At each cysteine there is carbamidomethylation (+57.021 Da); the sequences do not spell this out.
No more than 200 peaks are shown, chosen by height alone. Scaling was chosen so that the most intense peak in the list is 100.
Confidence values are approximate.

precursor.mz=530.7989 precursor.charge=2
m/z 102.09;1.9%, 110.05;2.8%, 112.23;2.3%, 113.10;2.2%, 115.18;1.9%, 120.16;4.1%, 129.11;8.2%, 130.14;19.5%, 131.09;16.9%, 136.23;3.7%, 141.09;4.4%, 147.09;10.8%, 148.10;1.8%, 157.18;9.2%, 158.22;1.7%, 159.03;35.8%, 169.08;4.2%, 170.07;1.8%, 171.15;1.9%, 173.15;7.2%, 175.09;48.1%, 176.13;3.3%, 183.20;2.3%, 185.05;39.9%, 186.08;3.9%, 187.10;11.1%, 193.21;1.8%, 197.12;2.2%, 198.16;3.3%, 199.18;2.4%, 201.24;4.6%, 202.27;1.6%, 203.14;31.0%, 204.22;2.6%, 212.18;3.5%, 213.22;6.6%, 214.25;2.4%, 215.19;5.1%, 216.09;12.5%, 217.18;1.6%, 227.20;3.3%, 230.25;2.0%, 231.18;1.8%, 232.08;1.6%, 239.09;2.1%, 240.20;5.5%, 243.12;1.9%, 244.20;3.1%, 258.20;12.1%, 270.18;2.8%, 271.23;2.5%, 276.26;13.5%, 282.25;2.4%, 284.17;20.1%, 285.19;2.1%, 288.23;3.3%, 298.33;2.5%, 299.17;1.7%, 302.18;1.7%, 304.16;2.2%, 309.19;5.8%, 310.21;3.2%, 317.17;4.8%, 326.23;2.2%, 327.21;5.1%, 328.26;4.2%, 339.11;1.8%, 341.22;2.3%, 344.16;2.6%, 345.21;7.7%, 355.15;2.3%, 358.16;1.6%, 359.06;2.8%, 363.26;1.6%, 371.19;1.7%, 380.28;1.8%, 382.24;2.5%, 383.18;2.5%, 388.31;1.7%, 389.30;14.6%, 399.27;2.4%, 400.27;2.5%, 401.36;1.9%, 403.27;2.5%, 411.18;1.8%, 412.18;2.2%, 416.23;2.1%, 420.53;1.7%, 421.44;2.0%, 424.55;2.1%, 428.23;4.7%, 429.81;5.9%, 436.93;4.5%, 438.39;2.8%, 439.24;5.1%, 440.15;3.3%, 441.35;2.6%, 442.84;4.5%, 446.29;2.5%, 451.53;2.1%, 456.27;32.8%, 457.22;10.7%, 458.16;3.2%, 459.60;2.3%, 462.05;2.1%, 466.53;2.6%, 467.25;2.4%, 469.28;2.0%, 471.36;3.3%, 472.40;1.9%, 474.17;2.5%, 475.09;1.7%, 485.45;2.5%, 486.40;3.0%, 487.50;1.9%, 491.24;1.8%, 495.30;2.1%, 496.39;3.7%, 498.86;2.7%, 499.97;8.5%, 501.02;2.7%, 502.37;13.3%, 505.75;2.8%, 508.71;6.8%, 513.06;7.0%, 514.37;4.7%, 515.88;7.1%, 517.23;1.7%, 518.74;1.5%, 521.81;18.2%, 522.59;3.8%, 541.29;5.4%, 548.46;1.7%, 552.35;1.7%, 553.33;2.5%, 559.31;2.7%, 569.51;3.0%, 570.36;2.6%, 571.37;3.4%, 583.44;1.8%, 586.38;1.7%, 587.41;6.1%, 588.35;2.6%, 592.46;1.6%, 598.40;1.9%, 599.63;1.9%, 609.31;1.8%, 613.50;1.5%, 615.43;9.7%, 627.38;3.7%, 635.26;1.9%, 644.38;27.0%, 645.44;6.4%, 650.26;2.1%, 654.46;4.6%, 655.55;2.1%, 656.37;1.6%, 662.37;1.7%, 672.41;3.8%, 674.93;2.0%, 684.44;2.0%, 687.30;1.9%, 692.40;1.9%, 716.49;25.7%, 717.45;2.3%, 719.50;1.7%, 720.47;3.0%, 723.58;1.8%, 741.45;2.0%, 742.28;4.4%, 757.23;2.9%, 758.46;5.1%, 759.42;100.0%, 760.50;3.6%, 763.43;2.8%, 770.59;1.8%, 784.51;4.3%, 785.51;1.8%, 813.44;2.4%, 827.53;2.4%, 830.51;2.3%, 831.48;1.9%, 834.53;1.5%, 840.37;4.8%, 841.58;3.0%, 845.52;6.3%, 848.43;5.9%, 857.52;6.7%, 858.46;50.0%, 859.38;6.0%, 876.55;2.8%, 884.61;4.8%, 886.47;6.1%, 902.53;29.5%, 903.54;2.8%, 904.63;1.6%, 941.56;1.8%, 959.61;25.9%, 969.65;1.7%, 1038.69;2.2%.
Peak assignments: b2 at 159.03; y8 at 902.53; a7 at 644.38; y9 at 959.61; y6 at 716.49; y1-NH3 at 130.14; p-H2O++ at 521.81; y3 at 389.30; y2 at 276.26; y4 at 502.37; b3 at 216.09; y2-H2O at 258.20; y1 at 147.09; y5 at 615.43; y1-H2O at 129.11; b4 at 345.21; y7 at 845.52; b6-H2O at 541.29; b4-H2O at 327.21; a4 at 317.17; b5-H2O at 428.23; b2-H2O at 141.09; b7 at 672.41; b3-H2O at 198.16; y8 isotope at 903.54; b6 at 559.31; b5 at 446.29; y7-H2O at 827.53; y6 isotope at 717.45
Putative IDs:
- TGGETLLIEK | 99%
PTMs: none; Elemental formula: C46H81N11O17; Theoretical neutral mass: 1059.5812 Da; Precursor mass error: +1.9 ppm; Cleavages seen: 9 of 9; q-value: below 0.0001; Source protein: Uncharacterized protein (SPN3US_0169, G5DER2); Stretches of unproven order: none

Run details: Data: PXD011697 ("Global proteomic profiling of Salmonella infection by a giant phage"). The analysed material came from Salmonella phage SPN3US. The sample: material: cells; medium: M9CA medium with glucose. The proteins underwent trypsin digestion. Source instrument: Orbitrap Fusion Lumos. Fragment m/z values are accurate only to about 0.5.